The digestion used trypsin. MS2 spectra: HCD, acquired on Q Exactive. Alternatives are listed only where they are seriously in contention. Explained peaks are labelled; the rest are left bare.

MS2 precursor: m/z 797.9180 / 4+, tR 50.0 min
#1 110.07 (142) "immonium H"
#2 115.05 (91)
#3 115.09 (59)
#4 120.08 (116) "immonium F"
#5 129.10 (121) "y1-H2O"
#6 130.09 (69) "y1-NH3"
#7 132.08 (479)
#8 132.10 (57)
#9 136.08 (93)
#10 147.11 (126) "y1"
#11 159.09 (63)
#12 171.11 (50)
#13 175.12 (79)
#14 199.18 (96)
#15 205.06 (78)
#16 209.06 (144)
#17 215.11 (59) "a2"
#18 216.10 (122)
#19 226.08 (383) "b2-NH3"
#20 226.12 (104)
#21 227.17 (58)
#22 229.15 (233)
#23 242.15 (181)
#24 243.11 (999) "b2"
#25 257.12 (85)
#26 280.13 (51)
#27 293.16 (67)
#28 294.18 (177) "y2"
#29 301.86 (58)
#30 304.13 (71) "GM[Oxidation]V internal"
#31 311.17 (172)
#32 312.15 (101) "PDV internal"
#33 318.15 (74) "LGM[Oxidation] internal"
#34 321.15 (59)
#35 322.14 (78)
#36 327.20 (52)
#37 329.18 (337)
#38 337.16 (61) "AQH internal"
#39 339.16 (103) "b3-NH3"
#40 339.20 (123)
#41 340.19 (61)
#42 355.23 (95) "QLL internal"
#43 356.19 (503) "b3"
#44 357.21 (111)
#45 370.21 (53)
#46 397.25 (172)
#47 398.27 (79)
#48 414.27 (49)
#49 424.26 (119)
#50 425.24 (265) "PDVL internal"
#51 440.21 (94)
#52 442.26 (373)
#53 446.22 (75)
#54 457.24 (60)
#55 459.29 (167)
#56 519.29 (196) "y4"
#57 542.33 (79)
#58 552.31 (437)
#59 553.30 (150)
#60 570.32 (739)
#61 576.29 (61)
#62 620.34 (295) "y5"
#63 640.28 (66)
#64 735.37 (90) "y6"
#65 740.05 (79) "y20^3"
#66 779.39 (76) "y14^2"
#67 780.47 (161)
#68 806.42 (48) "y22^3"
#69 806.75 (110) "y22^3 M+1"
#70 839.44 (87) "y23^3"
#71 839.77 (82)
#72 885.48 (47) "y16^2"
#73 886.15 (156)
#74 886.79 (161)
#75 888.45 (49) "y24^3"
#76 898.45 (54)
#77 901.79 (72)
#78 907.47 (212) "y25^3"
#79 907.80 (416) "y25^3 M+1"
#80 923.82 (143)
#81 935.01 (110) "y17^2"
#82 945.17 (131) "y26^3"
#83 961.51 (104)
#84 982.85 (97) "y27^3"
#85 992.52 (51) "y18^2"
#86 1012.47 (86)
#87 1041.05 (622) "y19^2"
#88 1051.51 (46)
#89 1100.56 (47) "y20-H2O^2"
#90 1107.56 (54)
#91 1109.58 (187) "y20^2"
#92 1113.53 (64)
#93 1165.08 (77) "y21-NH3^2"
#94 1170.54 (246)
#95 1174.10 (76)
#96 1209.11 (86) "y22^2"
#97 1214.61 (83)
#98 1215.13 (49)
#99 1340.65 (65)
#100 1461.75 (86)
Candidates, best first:
1. NQLLGM[Oxidation]VAQHPDVLVGVRPNGLEDTPQFK (99%)
PTMs: oxidation on M6
Bond coverage: 17 of 28
Measured neutral mass: 3187.643 Da
Order not shown by the fragments: N1-Q2, A8-Q9, L14-V15, G16-E23, P26-Q27